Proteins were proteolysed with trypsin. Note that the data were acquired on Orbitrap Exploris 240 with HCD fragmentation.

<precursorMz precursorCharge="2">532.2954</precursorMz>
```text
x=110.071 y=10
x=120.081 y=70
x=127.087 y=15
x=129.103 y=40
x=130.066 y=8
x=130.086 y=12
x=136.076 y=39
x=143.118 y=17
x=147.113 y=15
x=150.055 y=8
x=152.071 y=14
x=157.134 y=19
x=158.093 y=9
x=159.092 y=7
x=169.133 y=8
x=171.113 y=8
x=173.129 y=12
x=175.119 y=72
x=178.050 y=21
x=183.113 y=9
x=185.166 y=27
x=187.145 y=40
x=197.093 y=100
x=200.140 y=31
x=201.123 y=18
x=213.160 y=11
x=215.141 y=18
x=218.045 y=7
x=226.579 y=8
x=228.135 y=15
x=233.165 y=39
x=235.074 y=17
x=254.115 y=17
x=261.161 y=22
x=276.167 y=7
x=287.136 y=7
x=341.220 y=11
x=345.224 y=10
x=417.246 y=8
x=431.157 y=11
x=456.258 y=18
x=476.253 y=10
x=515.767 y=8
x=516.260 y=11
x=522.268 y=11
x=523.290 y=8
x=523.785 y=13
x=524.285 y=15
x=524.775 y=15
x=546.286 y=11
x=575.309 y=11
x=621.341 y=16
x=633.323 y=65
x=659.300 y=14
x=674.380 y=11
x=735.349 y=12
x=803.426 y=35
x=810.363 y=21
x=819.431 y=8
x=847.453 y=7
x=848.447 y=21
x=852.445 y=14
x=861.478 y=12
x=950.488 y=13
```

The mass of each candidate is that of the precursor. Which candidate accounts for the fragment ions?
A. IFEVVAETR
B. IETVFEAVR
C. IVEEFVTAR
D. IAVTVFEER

A - IFEVVAETR.

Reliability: confident, 99%
Assignments: 175.12 -> y1+ | 276.17 -> y2+ | 476.25 -> y4+ | 575.31 -> y5+ | 674.38 -> y6+ | 803.43 -> y7+ | 950.49 -> y8+ | 261.16 -> b2+ | 158.09 -> y1-NH3+ | 233.17 -> a2+ | 523.29 -> precursor-H2O++ | 523.79 -> precursor-NH3++ | 120.08 -> imm F | 524.29 -> precursor-NH3++ isotope